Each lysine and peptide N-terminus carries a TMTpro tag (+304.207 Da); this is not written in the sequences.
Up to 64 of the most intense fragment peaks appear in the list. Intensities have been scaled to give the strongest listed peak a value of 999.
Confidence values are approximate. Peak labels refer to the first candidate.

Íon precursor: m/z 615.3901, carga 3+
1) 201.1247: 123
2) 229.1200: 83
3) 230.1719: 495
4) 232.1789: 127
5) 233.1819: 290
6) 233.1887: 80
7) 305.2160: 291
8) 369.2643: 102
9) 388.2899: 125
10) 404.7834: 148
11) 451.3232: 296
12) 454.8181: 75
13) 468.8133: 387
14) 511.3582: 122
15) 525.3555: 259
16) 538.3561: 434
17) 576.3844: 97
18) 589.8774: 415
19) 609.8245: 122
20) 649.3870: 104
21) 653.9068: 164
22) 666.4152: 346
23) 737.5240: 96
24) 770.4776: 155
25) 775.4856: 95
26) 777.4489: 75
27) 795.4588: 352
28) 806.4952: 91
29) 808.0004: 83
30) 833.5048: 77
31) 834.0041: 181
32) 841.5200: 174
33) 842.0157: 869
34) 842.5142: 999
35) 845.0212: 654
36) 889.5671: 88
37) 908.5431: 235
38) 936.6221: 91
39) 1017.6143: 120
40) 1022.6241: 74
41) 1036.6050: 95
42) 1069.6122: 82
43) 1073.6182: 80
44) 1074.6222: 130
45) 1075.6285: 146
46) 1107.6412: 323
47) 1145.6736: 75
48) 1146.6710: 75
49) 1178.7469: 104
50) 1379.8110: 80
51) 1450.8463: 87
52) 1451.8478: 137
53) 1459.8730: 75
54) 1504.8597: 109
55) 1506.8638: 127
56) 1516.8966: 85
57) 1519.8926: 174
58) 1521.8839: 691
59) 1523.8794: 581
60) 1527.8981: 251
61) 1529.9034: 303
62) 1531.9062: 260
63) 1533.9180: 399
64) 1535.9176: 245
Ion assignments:
* 305.2160 = whole tag
* 369.2643 = b1 2+
* 404.7834 = b2 2+
* 451.3232 = y1
* 468.8133 = b3 2+
* 525.3555 = b4 2+
* 538.3561 = y2
* 589.8774 = b5 2+
* 649.3870 = y3-NH3
* 653.9068 = b6 2+
* 666.4152 = y3
* 737.5240 = b1
* 777.4489 = y4-H2O
* 795.4588 = y4
* 908.5431 = y5
* 936.6221 = b3
* 1036.6050 = y6
* 1107.6412 = y7
* 1178.7469 = b5
Putative peptide: KAQLEQSK
Match probability: 99%
Molecular formula: C63[13C]21H145N15[15N]6O23; Share of listed intensity explained: 31%; Cleavages seen: 7 of 7; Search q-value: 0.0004; Protein: Spectrin beta chain, erythrocytic (Sptb, P15508); Residues: 622-629; Precursor neutral mass: 1843.148 Da

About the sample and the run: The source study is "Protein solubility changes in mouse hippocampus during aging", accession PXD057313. Sample source (organism): Mus musculus. The study examines how protein solubility changes in the mouse hippocampus during aging, profiling soluble and insoluble protein fractions. Samples from different ages and fractions were labelled with 18-plex TMT, pooled, and fractionated by basic pH reverse phase chromatography, so each run holds all conditions. Peptides were produced with trypsin as the protease. Instrument: Orbitrap Exploris 480, HCD.